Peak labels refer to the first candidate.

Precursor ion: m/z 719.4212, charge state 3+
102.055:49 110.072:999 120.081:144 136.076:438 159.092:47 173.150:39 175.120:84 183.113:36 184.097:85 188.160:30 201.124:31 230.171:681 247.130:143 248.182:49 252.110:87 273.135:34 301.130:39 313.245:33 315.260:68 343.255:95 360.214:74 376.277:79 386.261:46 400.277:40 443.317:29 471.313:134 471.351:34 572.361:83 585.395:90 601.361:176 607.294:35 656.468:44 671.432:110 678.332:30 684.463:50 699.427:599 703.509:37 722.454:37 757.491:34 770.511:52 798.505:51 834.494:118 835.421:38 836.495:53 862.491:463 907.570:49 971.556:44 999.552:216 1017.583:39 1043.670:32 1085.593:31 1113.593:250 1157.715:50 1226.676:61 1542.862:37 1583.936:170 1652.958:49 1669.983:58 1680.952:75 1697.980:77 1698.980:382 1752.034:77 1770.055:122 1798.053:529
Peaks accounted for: 376.277 is y1 +K(+229.16); 1043.670 is y6; 1157.715 is y7 +N; 343.255 is b1 +(+229.16)-I; 400.277 is b2 +G; 471.313 is b3 +A; 699.427 is b5 +EV; 862.491 is b6 +Y; 999.552 is b7 +H; 1113.593 is b8 +N; 1226.676 is b9 +L; 471.351 is y2-H2O; 684.463 is y4-H2O; 315.260 is a1; 443.317 is a3; 671.432 is a5; 834.494 is a6; 971.556 is a7; 1085.593 is a8; 252.110 is int. HN; 273.135 is int. YH-CO; 301.130 is int. YH; 102.055 is immonium E; 110.072 is immonium H; 136.076 is immonium Y; 230.171 is cleaved tag
Rank 1: (+229.16)-IGAEVYHNLK(+100.02)NVIK(+229.16) (0.85) / something unlisted (0.15)
Chemical formula: C93[13C]8H164N22[15N]2O27 | Calculated mass: 2155.2407 Da | Intensity explained: 60% | Bond coverage: 9 of 13 | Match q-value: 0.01 | Species: Homo sapiens | Precursor neutral mass: 2155.242 Da

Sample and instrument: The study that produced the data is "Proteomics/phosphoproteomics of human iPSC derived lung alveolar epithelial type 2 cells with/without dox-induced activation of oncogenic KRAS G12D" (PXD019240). Biological source: Homo sapiens. Sample details: strain: iPSC line with NKX2-1 GFP and SFTPC tdTomato reporters; material: iPSC-derived alveolar epithelial type 2 cells; genotype: doxycycline-inducible KRAS G12D in AAVS1; extract: whole proteome; tmt mix: doxycycline vs vehicle. Proteolytic enzyme: trypsin. What were the spectra measured on? Q Exactive HF-X. The software merged each recognised isotope cluster into one peak at charge 1.